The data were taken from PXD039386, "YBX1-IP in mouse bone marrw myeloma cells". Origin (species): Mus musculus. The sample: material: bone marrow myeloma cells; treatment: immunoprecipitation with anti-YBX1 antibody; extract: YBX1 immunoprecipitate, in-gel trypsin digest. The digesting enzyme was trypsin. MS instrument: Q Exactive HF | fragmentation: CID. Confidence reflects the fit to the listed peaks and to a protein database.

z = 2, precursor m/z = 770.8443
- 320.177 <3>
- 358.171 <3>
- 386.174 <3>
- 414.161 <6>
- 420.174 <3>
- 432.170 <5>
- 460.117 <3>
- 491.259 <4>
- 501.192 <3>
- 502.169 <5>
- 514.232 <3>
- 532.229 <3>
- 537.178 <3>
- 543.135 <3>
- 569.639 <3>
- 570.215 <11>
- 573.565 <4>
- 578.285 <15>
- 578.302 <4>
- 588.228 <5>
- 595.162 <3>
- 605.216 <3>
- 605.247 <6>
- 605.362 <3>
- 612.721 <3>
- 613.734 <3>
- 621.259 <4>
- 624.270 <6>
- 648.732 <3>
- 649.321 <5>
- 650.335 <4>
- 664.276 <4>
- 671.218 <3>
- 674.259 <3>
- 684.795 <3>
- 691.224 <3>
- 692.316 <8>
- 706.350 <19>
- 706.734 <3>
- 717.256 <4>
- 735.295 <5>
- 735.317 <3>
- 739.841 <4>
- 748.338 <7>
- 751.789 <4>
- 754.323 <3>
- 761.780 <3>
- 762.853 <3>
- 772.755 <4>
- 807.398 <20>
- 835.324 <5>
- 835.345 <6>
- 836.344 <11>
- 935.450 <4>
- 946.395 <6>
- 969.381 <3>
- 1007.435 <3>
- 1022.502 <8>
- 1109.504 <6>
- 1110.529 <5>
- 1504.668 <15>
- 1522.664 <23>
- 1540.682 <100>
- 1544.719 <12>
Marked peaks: 491.259 (y5), 578.285 (y6), 649.321 (y7), 706.350 (y8), 807.398 (y9), 935.450 (y10), 1022.502 (y11), 1109.504 (y12), 432.170 (b4), 835.345 (b8), 414.161 (b4-H2O), 501.192 (b5-H2O), 588.228 (b6-H2O), 717.256 (b7-NH3), 1540.682 (precursor), 358.171 (int(QTGA))
Peptide call: [Carbamidomethyl]-TGSESSQTGASATSGR
Estimated probability: 0.50
Lower-ranked matches: TGSE[Carbamidomethyl]SSQTGASATSGR 0.20
The fragments leave the site open.